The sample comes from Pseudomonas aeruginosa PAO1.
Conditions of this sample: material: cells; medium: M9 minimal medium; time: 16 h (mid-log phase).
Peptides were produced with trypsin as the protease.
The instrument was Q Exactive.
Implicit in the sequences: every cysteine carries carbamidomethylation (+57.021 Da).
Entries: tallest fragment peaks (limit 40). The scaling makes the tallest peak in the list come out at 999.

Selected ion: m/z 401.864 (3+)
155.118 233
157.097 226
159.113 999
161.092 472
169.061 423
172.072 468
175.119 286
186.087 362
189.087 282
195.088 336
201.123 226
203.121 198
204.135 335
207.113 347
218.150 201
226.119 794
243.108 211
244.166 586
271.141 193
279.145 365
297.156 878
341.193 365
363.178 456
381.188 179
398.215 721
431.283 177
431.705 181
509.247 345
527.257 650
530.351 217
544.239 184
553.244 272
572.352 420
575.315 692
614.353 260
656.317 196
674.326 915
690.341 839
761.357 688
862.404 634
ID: ANGVTSFEGHGK, 0.99
PTMs: none
Molecular formula: C51H78N16O18
Calculated monoisotopic mass: 1202.5680 Da
Species: Pseudomonas aeruginosa
Peak assignments: 204.135 is y2, 341.193 is y3, 398.215 is y4, 527.257 is y5, 674.326 is y6, 761.357 is y7, 862.404 is y8, 431.705 is y8²⁺, 186.087 is b2, 243.108 is b3, 509.247 is y5-H2O, 656.317 is y6-H2O, 169.061 is b2-NH3, 271.141 is internal-NGV